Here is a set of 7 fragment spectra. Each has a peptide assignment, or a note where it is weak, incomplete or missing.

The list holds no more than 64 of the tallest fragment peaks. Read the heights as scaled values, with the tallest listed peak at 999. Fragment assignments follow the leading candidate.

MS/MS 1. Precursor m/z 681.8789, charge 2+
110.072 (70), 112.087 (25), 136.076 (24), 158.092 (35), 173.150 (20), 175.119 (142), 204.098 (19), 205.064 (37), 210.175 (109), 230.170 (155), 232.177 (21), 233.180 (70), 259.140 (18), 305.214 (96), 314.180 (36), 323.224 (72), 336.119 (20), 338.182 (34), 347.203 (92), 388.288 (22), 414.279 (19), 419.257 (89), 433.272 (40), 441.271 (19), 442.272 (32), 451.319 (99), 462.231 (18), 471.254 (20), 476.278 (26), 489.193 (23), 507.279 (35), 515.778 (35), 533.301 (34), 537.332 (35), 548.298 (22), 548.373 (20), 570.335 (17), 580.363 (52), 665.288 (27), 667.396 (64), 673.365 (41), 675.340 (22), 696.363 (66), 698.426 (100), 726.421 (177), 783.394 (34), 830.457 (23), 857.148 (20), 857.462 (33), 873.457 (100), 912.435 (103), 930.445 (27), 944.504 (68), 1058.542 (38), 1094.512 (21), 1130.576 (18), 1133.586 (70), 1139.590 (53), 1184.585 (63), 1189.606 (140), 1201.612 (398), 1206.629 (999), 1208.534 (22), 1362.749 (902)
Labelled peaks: 451.319 y1 +K(tmtpro), 580.363 y2 +E, 667.396 y3 +S, 830.457 y4 +Y, 944.504 y6 +GG, 419.257 b1 +(tmtpro)-N, 476.278 b2 +G, 533.301 b3 +G, 696.363 b4 +Y, 783.394 b5 +S, 912.435 b6 +E, 673.365 p-17^2, 1362.749 p, 136.076 immonium Y, 305.214 cleaved tag
Hits:
#1 (tmtpro)-NGGYSEK(tmtpro) [fairly high]
Chemical formula: C47[13C]14H97N11[15N]4O19; Intensity explained: 32%; Protein: Hexosaminidase D (HEXDC, A0A9F2R5M6); Order not shown by the fragments: none

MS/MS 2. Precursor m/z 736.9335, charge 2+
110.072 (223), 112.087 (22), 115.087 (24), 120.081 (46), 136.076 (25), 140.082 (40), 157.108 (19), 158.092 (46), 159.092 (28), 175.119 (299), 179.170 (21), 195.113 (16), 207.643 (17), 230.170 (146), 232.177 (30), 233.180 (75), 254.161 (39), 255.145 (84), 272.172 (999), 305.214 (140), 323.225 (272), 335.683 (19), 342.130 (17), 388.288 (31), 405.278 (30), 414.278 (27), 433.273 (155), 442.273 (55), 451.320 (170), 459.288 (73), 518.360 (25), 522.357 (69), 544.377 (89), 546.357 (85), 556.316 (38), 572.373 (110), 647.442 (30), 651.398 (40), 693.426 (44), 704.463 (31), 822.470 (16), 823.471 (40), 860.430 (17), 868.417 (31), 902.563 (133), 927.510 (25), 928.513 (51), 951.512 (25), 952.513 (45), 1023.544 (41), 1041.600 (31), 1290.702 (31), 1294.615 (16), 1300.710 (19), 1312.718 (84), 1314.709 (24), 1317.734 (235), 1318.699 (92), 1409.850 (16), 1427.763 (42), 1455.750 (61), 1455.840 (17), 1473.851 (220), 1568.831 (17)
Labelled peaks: 451.320 y1 +K(tmtpro), 522.357 y2 +A, 651.398 y3 +E, 927.510 y5 +FE, 433.273 b1 +(tmtpro)-Q, 546.357 b2 +I, 693.426 b3 +F, 822.470 b4 +E, 951.512 b5 +E, 405.278 a1, 518.360 a2, 120.081 immonium F, 305.214 cleaved tag
Hits:
#1 (tmtpro)-QIFEEAK(tmtpro) [fairly high]
Chemical formula: C55[13C]14H111N11[15N]4O19; Intensity explained: 17%; Protein: E3 SUMO-protein ligase RanBP2 (LOC103050703, A0A9F2QBW1); Order not shown by the fragments: none

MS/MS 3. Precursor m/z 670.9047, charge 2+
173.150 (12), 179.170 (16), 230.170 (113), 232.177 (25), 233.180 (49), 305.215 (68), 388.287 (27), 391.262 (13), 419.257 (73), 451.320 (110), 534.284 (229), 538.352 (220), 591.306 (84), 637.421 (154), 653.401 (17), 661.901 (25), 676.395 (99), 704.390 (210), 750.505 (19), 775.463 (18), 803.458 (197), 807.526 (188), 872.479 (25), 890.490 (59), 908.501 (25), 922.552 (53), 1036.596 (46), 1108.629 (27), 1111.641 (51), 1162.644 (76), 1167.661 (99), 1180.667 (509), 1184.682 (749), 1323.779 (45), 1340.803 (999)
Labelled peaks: 451.320 y1 +K(tmtpro), 538.352 y2 +S, 637.421 y3 +V, 750.505 y4 +I, 807.526 y5 +G, 922.552 y6 +D, 419.257 b1 +(tmtpro)-N, 534.284 b2 +D, 591.306 b3 +G, 704.390 b4 +I, 803.458 b5 +V, 890.490 b6 +S, 872.479 b6-18, 391.262 a1, 676.395 a4, 775.463 a5, 661.901 p-18^2, 1340.803 p, 305.215 cleaved tag
Hits:
#1 (tmtpro)-NDGIVSK(tmtpro) [high]
Chemical formula: C46[13C]14H103N11[15N]4O18; Intensity explained: 60%; Protein: 40S ribosomal protein S21 (RPS21, A0A9F2WEX0); Order not shown by the fragments: none

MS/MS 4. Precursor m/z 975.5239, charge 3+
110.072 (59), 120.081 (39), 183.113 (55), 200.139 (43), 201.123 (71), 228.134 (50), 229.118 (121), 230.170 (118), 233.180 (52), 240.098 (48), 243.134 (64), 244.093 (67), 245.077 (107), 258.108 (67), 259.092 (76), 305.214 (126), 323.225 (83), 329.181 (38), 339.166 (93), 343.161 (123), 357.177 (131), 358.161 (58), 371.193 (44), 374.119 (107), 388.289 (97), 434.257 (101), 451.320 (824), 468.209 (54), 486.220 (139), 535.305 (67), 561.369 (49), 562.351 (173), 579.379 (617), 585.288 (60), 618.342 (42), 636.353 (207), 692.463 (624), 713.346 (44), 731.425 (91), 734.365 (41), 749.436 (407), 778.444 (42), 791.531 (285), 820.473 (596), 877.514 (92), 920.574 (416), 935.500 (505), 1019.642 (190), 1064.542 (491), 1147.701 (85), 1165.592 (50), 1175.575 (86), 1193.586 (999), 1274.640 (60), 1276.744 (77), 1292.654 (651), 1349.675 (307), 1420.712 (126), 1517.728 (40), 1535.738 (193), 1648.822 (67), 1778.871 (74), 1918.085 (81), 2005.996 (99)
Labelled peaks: none
Hits: unassigned

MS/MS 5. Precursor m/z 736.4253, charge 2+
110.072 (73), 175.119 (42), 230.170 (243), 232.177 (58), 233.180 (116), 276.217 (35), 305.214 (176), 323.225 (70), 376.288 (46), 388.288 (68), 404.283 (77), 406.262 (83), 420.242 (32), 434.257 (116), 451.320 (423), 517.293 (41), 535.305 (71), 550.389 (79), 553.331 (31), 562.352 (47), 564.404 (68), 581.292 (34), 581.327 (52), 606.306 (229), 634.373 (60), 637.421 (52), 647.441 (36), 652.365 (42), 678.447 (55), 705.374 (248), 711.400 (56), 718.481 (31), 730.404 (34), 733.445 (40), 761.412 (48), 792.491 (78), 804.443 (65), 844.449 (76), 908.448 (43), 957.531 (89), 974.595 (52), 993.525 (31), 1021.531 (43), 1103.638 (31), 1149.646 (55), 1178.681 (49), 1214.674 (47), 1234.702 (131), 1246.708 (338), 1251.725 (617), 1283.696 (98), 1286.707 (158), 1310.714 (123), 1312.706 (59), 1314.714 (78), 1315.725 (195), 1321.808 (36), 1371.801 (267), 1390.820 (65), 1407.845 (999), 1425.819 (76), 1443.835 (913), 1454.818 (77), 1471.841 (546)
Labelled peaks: 451.320 y1 +K(tmtpro), 564.404 y2 +L, 678.447 y3 +N, 792.491 y4 +N, 434.257 b1 +(tmtpro)-E, 581.292 b2 +M(ox), 908.448 b5 +VNN, 1021.531 b6 +L, 974.595 y6-64, 517.293 b2-64, 730.404 b4-64, 844.449 b5-64, 957.531 b6-64, 406.262 a1, 652.365 a3, 993.525 a6, 1471.841 p, 305.214 cleaved tag
Hits:
#1 (tmtpro)-EM(ox)VNNLK(tmtpro) [fairly high]
Chemical formula: C51[13C]14H112N12[15N]4O19S; Intensity explained: 24%; Protein: Fibroleukin (FGL2, A0A9F2R5S8); Order not shown by the fragments: none

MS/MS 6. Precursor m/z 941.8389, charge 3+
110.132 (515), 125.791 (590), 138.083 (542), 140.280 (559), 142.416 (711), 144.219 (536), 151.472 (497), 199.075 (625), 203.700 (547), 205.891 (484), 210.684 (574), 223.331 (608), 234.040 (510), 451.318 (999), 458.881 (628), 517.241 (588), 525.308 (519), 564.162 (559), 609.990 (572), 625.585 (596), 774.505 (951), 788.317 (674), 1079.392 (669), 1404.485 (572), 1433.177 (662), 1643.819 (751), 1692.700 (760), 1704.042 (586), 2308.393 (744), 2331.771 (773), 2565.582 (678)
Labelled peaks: none
Hits: none found

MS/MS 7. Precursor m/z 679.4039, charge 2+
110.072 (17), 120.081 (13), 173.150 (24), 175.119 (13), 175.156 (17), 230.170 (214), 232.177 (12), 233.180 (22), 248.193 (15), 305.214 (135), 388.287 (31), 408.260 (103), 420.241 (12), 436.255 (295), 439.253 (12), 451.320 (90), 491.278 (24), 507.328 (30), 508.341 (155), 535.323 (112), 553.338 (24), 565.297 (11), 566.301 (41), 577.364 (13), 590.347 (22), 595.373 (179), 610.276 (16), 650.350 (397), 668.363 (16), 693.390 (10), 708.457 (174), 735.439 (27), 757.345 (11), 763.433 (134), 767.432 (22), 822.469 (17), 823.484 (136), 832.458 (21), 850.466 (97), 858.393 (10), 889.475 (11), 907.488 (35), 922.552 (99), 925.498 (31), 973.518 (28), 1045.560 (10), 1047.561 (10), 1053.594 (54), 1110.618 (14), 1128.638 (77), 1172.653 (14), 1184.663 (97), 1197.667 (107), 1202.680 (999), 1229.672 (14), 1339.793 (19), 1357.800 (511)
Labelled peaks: 451.320 y1 +K(tmtpro), 508.341 y2 +G, 595.373 y3 +S, 708.457 y4 +L, 823.484 y5 +D, 922.552 y6 +V, 436.255 b1 +(tmtpro)-M, 535.323 b2 +V, 650.350 b3 +D, 763.433 b4 +L, 850.466 b5 +S, 907.488 b6 +G, 577.364 y3-18, 832.458 b5-18, 889.475 b6-18, 408.260 a1, 507.328 a2, 735.439 a4, 822.469 a5, 1357.800 p, 305.214 cleaved tag
Hits:
#1 (tmtpro)-MVDLSGK(tmtpro) [fairly high]
Chemical formula: C47[13C]14H106N10[15N]4O17S; Intensity explained: 57%; Protein: Myomesin-1 (LOC103059929, A0A9F2WCQ1); Order not shown by the fragments: none

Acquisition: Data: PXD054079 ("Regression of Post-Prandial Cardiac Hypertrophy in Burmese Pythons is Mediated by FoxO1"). The analysed material came from Python bivittatus. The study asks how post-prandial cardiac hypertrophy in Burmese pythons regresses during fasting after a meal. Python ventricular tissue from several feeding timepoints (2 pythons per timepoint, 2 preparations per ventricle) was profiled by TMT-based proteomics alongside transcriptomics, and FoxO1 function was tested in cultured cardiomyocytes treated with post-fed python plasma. Protein cleavage by trypsin. The experiment used Q Exactive HF-X as its mass spectrometer. Peaks come from MaxQuant's processed lists, in which most multiply charged fragments are given as 1+.